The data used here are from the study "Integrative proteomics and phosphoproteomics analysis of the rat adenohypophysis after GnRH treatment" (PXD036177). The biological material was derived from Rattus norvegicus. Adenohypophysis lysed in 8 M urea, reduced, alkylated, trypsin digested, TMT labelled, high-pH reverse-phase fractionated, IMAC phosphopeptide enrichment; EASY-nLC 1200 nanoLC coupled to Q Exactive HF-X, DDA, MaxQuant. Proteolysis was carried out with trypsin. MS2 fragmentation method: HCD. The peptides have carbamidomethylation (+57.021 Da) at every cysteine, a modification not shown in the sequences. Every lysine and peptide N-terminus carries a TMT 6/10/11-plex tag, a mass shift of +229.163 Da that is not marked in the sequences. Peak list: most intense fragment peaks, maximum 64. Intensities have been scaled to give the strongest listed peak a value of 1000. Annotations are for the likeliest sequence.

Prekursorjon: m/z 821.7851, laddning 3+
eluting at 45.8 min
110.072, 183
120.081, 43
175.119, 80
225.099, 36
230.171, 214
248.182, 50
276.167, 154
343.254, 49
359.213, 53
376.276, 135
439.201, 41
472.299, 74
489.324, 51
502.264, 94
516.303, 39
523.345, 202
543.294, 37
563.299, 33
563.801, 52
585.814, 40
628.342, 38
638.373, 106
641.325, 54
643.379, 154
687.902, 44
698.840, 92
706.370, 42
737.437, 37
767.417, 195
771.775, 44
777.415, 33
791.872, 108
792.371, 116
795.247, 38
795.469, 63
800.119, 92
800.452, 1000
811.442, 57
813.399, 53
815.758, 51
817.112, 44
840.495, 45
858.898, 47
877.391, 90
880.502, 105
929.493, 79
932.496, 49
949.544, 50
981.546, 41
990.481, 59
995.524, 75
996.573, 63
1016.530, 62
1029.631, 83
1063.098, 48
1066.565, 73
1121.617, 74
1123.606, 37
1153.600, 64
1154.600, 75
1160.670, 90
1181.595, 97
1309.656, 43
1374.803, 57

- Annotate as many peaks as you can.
  y1 +R: 175.12
y2 +T: 276.17
y4 +PE: 502.26
y7 +GLK: 1029.63
y8 +M: 1160.67
y10 +TI: 1374.80
y10 2+: 687.90
y11 2+ +V: 737.44
b1 +E: 359.21
b6: 877.39
b7 +I: 990.48
b14 2+: 981.55
b6-CH4SO: 813.40
a3: 516.30
precursor-CH4SO 3+: 800.45
cleaved tag: 230.17

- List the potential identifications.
  EANM(ox)EGIVTIMGLKPETR
Confidence: confident, 99%